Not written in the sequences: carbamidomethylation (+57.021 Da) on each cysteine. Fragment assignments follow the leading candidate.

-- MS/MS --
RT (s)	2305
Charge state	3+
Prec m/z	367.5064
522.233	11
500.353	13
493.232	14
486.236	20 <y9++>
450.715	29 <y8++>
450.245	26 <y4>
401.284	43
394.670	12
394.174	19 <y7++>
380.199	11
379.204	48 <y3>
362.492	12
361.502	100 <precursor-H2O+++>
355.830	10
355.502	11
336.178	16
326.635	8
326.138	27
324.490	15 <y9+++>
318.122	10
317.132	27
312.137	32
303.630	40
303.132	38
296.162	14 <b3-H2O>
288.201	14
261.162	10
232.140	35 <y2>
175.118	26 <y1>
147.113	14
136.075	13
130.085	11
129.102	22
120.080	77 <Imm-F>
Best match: EALAVEAFGR + a calcium ion in place of two protons (+37.947 Da) (site open), very likely
Precursor neutral mass: 1099.497 Da

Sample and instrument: The biological source of the sample is Caenorhabditis elegans. Conditions of this sample: material: embryos; treatment: heat stress (26 °C); extract: GFP-Trap immunoprecipitation. Cleaved with trypsin. For these measurements the instrument was Orbitrap Exploris 480 and fragmentation was done by HCD.